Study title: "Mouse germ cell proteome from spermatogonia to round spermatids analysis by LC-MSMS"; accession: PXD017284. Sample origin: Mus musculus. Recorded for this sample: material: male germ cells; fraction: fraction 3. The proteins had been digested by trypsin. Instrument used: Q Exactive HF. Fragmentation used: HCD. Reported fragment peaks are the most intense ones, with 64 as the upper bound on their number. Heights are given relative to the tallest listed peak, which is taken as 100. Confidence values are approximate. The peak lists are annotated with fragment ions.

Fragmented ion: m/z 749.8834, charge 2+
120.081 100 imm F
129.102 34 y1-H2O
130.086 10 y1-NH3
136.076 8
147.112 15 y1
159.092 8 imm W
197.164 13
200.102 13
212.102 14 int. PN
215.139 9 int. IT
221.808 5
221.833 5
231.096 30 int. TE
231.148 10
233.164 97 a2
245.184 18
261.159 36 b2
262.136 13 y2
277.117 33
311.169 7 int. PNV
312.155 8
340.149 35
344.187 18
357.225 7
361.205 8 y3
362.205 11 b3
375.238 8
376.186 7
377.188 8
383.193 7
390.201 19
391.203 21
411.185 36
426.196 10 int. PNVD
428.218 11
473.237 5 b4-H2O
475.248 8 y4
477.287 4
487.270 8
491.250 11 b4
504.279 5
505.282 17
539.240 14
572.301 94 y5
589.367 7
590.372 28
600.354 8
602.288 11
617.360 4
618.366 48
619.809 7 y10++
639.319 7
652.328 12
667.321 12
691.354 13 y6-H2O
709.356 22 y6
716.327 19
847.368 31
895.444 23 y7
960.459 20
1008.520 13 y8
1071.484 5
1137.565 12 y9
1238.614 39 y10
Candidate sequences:
* FITEIWHPNVDK (very high)
Elemental formula: C71H103N17O19; Calculated mass: 1497.7616 Da; Intensity explained: 54%; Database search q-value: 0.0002; Organism: Mus musculus; Neutral mass: 1497.752 Da; Order not shown by the fragments: F1-I2